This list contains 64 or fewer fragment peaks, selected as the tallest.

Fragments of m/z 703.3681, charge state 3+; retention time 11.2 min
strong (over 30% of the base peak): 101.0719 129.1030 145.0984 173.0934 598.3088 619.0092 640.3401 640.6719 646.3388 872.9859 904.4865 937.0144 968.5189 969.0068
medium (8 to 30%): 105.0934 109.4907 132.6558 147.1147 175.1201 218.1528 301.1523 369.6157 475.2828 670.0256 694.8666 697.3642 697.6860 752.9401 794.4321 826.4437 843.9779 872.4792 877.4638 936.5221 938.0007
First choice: TAQGVM[Oxidation]AM[Oxidation]RTDEGKVVAIAK
Estimated confidence: good, 90%
Molecular formula: C87H154N26O30S2
Monoisotopic mass: 2107.0766 Da
Error: +2.8 ppm
Share of listed intensity explained: 38%
Cleavages seen: 5 of 19
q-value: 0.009
Organism: Acididesulfobacillus acetoxydans
Order taken from the database: T1-A2, G4-V5, M6-I18
Identified fragments:
* 101.0719 = imm(Q)
* 129.1030 = y1-H2O
* 145.0984 = a2
* 147.1147 = y1
* 173.0934 = b2
* 218.1528 = y2
* 301.1523 = b3
* 697.3642 = parent-H2O³⁺
* 826.4437 = y15²⁺
* 904.4865 = y17²⁺
* 936.5221 = y18-CH4SO²⁺
* 968.5189 = y18²⁺

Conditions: The sample originates from Acididesulfobacillus acetoxydans. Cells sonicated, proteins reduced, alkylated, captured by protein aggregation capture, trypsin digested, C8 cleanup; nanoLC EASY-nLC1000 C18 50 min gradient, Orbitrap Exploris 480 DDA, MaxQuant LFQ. Recorded for this sample: strain: DSM 29876; material: cells; medium: anoxic basal medium with glycerol and yeast extract; time: mid-exponential phase; treatment: nitrate as electron acceptor (20 mM nitrate). Digested with trypsin. Spectra were acquired by HCD fragmentation; the instrument was Orbitrap Exploris 480.